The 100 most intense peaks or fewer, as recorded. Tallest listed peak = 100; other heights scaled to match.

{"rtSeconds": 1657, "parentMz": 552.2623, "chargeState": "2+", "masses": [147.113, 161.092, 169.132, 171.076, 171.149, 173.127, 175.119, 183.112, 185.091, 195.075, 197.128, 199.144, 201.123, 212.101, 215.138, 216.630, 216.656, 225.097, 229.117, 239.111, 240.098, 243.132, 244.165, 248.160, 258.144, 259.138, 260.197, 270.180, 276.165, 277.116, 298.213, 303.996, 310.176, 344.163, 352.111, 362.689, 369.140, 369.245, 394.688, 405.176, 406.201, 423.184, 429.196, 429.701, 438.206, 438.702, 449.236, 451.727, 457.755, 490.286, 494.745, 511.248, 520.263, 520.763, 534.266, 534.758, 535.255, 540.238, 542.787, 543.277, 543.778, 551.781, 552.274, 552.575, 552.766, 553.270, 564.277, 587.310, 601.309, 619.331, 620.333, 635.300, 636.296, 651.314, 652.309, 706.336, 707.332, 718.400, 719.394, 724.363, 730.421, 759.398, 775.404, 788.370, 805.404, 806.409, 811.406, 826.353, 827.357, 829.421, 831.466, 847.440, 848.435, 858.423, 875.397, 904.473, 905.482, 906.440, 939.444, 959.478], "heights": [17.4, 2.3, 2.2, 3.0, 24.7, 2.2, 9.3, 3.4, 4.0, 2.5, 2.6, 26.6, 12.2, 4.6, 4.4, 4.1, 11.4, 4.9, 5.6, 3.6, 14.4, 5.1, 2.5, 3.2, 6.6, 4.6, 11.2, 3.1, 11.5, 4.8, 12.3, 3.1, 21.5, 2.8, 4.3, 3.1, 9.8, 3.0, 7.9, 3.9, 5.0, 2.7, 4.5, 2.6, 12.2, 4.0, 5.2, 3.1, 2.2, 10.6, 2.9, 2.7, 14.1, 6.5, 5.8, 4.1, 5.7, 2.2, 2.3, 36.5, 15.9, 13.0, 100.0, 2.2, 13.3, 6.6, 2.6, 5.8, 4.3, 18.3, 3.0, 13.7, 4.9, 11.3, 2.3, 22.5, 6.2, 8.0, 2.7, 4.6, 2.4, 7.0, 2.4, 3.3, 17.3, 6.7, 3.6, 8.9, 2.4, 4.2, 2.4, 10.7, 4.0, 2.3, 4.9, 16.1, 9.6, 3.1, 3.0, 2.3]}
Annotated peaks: y1 +R 175.12 | y4 +IM[+15.9949]E 564.28 | y5 +S 651.31 | y6 +H 788.37 | y6 2+ 394.69 | y7 +S 875.40 | y7 2+ 438.21 | y8 2+ +L 494.75 | b2 +DL 229.12 | b5 +SHS 540.24 | y5-CH4SO 587.31 | y6-CH4SO 2+ 362.69 | y7-CH4SO 811.41 | y7-CH4SO 2+ 406.20 | y7-H2O 2+ 429.20 | a2 201.12 | precursor-CH4SO 2+ 520.26 | y7-H2O 2+ isotope 429.70 | precursor-CH4SO 2+ isotope 520.76
Top candidate: DLSHSIM[+15.9949]ER
Estimated probability: 0.90
Modified residues: oxidation on M7
Formula: C44H74N14O17S
Calculated mass: 1102.5077 Da
Precursor error: +2.1 ppm
Matched intensity: 15%
Bonds covered: 6 of 8
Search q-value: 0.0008
Protein match: Xanthine dehydrogenase/oxidase (XDH, P80457)
Protein's organism: Bos taurus
Neutral mass: 1102.510 Da
Likely interfering peptide: VVVVAGETGSGK, charge 2, m/z 551.81; its peaks: y1 147.11 | b2 199.14 | b3 298.21 | y5 449.24 | y7 635.30 | y8 706.34 | y9 805.40 | y10 904.47

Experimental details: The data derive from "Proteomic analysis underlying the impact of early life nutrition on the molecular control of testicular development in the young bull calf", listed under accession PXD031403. Species: Bos taurus. Sample details: material: testes parenchyma. Enzymatic digestion was performed using trypsin. Instrument and fragmentation method: Q Exactive, HCD.